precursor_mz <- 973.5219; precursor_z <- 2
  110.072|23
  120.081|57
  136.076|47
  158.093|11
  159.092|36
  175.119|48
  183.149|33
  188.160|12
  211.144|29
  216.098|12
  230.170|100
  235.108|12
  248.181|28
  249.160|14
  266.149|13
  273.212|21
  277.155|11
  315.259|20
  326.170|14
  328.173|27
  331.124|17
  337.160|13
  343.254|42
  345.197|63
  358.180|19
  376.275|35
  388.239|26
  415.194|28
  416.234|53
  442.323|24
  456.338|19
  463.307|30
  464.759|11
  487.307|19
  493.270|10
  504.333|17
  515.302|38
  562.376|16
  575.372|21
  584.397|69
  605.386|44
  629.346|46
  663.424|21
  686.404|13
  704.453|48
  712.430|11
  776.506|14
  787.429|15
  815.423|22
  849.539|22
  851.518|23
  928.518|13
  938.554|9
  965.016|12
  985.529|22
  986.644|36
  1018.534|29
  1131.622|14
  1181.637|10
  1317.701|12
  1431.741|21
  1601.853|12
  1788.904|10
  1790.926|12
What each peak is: 136.076: immonium Y, 158.093: y1-NH3+, 159.092: immonium W, 175.119: y1+, 230.170: intact tag, 345.197: b1+, 388.239: a2+, 416.234: b2+, 487.307: a3+, 515.302: b3+, 629.346: b4+, 787.429: a5+, 815.423: b5+, 965.016: precursor-NH3++, 985.529: b7+, 1018.534: y8+, 1131.622: y9+, 1317.701: y10+, 1431.741: y11+, 1601.853: y13+
Leading candidate: [TMT6plex]-DAVNWLGYAYLYIR
Match confidence: near certain
Modified residues: a TMT 6/10/11-plex tag on the N-terminus
Elemental formula: C91[13C]4H137N20[15N]O23
Calculated mass: 1945.0301 Da
Error: -0.4 ppm
Cleavages seen: 8 of 13
Taxon: Mus musculus
Measured neutral mass: 1945.029 Da

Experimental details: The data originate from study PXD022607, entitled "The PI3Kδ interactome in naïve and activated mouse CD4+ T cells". Derived from Mus musculus. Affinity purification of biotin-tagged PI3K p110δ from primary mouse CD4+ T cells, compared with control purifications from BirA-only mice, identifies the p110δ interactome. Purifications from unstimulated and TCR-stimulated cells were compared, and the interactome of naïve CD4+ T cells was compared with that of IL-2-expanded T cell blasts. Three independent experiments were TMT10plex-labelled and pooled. Conditions of this sample: material: CD4+ T cell blasts; extract: streptavidin affinity purification; mixed: p110δ-AviTag vs control pull-down, unstimulated vs TCR-stimulated. The enzyme used for digestion was trypsin. MS instrument: Q Exactive Plus | fragmentation: HCD.